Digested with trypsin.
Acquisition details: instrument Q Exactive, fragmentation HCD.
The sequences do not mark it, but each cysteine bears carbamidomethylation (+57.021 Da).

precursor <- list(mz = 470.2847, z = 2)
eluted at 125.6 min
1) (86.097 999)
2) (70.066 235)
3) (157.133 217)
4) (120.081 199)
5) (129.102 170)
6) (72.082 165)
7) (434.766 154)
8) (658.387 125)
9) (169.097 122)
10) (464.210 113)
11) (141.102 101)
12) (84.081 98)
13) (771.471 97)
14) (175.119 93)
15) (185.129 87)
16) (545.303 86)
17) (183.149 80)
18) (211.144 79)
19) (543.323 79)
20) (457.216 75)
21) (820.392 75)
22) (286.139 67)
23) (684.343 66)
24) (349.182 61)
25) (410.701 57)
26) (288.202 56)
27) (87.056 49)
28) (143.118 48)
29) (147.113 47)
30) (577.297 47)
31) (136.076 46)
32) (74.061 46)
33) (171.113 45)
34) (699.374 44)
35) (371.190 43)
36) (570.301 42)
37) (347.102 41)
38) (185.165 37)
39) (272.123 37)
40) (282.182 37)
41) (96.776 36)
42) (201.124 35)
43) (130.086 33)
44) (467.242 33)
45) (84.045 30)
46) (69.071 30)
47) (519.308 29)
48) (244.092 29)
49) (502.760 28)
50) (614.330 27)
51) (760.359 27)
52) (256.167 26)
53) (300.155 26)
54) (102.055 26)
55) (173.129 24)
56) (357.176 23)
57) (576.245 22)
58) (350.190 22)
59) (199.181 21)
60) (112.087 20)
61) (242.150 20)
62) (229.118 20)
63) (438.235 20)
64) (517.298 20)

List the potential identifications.
  APLLQELR | confident, 99%

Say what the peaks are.
86.097 L/I immonium
70.066 P immonium
434.766 y(7)++
658.387 y(5)
169.097 b(2)
141.102 a(2)
771.471 y(6)
175.119 y(1)
545.303 y(4)
183.149 int PL-CO
211.144 int PL
288.202 y(2)
371.190 int LQE
282.182 b(3)
84.045 E-H2O immonium
102.055 E immonium
112.087 R-NH3 immonium
242.150 int LQ